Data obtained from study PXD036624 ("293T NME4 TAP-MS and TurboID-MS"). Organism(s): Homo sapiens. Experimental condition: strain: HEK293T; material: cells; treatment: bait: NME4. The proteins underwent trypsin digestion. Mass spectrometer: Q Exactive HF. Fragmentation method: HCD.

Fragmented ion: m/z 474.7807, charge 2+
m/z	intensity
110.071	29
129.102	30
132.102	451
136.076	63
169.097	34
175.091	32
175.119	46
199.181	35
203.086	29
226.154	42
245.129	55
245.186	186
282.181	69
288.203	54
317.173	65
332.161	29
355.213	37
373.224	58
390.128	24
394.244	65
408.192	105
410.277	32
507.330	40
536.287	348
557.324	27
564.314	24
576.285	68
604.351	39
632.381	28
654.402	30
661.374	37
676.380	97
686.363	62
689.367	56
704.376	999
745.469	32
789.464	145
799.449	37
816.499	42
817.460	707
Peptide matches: {"KPFYPALI": 0.99}
Modified residues: none
Bond coverage: 6 of 7
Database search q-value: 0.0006
Organism: Homo sapiens
Peptide ends: one end was not made by the enzyme
Order taken from the database: K1-P2
Peak labels: 132.102 (y1) | 245.186 (y2) | 226.154 (b2) | 373.224 (b3) | 536.287 (b4) | 317.173 (b5^2) | 704.376 (b6) | 817.460 (b7) | 355.213 (b3-18) | 686.363 (b6-18) | 799.449 (b7-18) | 676.380 (a6) | 789.464 (a7) | 169.097 (PA internal) | 245.129 (PF internal) | 282.181 (PAL internal) | 332.161 (YPA internal) | 408.192 (PFY internal) | 576.285 (PFYPA internal) | 689.367 (PFYPAL internal) | 136.076 (Imm-Y)